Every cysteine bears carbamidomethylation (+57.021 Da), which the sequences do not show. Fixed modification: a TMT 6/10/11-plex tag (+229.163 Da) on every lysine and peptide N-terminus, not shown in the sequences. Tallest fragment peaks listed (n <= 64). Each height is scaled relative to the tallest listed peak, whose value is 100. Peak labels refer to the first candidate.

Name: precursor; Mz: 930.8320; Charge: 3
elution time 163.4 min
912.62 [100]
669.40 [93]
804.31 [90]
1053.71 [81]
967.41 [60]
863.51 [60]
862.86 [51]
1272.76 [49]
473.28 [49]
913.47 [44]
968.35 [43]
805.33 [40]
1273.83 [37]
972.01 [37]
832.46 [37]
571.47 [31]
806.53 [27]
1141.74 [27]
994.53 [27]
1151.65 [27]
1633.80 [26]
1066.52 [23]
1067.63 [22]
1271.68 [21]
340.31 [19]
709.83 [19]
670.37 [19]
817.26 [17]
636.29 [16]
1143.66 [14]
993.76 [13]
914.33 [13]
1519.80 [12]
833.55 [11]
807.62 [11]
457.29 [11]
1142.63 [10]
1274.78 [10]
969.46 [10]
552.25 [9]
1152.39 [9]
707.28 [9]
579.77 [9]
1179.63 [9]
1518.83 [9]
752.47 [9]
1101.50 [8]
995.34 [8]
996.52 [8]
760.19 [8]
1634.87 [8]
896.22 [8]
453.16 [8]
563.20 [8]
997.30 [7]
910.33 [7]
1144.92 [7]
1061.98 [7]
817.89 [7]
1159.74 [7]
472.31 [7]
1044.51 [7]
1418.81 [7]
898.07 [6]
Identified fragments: 912.62 b14++, 669.40 b4+, 804.31 y7+, 967.41 y8+, 862.86 b13++, 1272.76 b9+, 968.35 y8+ M+1, 805.33 y7+ M+1, 1273.83 b9+ M+1, 994.53 b15++, 1066.52 y9+, 670.37 b4+ M+1, 1143.66 b8+, 707.28 y6+, 1179.63 y10+, 1518.83 y13+, 760.19 y13++, 1061.98 y18++, 898.07 y15++
Best candidate: LVLNPETFEPLEIVYPSTESQR - highly likely, 90%
Modifications: only the fixed ones; Monoisotopic mass: 2789.4690 Da; Mass error: +1.8 ppm; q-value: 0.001; Protein match: Uncharacterized protein (PAPYR_10654, A0ABQ8U5H4); Position in protein: 353-374; Taxon: Paratrimastix pyriformis; Precursor neutral mass: 2789.474 Da; Cleavage: one end was not made by the enzyme; Order not fixed by the main ion series: L1-N4, P5-T7, P10-E12, S17-R22

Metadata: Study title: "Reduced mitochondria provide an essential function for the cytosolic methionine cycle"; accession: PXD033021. The origin of the sample is Paratrimastix pyriformis. Experimental condition: material: cells; tmt channels: differential centrifugation subcellular fractions (LOPIT). Enzymatic digestion was performed using trypsin. MS/MS on Orbitrap Fusion, fragmentation by CID. The fragment scans are low resolution (about ±0.5 m/z).